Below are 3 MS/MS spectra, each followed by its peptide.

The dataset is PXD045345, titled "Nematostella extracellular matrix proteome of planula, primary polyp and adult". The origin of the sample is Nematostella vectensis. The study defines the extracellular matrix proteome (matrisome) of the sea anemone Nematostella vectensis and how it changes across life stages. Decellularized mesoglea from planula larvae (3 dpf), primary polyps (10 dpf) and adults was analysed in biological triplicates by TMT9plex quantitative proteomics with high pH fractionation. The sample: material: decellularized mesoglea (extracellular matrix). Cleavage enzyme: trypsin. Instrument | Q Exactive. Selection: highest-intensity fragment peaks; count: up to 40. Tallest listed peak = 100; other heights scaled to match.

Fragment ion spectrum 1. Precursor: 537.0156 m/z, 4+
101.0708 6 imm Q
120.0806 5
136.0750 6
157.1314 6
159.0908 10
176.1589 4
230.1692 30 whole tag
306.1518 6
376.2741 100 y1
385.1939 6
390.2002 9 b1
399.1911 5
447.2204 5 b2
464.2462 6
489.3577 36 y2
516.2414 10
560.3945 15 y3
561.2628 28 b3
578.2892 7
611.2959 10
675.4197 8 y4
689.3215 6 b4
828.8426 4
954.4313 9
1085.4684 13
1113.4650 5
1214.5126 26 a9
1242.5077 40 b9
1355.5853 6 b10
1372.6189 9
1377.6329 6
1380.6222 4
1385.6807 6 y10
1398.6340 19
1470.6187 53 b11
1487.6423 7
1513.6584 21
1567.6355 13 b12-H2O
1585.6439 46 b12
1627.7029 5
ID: [TMT6plex]-C[Carbamidomethyl]GNQAAIMELDDALK[TMT6plex] + a calcium ion in place of two protons (+37.947 Da) (site open)
Assignment confidence: good

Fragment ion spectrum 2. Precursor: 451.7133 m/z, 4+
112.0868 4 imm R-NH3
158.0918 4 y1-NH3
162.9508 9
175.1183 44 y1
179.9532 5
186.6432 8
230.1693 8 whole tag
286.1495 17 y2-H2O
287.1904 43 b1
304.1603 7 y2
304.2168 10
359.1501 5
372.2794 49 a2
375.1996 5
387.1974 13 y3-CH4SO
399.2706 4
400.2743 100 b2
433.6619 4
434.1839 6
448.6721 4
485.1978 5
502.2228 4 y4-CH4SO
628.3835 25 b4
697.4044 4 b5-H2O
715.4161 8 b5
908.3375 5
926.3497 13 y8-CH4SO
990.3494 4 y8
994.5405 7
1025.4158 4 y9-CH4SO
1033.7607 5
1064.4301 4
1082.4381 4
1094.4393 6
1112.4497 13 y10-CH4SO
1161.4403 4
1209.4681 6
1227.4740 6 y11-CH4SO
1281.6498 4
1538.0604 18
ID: [TMT6plex]-GILDSVGIESDM[Oxidation]ER plus a calcium ion in place of two protons (+37.947 Da), site not determined
Assignment confidence: good

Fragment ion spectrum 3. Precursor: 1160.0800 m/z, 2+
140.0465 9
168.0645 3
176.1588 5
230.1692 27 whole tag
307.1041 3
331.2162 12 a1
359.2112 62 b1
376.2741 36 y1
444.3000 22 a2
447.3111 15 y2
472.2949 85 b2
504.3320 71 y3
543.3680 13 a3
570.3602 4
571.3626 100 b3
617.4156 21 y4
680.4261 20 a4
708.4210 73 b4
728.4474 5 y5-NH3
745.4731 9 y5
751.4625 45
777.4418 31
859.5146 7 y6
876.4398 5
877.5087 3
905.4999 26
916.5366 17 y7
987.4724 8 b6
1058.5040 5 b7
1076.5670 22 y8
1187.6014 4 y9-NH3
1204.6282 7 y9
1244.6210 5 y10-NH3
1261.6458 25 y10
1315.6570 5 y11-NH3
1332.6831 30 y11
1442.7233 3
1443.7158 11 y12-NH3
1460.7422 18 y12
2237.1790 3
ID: [TMT6plex]-EIVHC[Trioxidation]QAGQC[Carbamidomethyl]GNQIGAK[TMT6plex]
Assignment confidence: good
Calculated monoisotopic mass: 2318.1513 Da